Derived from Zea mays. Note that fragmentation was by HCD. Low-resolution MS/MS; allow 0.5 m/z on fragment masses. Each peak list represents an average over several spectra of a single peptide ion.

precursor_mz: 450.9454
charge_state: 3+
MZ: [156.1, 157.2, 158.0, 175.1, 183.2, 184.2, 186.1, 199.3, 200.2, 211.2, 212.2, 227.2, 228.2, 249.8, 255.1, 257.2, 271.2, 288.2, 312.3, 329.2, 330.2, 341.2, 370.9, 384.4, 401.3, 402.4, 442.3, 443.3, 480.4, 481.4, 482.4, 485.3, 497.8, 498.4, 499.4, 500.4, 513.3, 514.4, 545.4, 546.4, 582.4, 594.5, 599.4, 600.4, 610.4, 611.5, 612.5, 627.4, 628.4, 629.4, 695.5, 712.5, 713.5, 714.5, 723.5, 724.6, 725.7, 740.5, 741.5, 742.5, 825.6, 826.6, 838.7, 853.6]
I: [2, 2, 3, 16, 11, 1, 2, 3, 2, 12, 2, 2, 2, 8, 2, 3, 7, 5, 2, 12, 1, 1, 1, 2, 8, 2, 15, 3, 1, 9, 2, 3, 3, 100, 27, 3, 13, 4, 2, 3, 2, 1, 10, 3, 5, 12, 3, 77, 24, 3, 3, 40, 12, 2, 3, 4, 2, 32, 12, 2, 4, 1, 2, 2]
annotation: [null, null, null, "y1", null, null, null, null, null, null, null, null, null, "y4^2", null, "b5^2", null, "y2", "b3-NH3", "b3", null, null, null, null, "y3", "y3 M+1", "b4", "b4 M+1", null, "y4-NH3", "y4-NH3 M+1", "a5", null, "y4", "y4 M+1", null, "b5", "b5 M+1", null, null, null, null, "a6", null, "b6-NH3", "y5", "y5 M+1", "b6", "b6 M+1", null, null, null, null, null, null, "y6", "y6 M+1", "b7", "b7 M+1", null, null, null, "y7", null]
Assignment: RGDLANLLPLIR (0.99)
Molecular formula: C60H107N19O16
Stretches of unproven order: R1-D3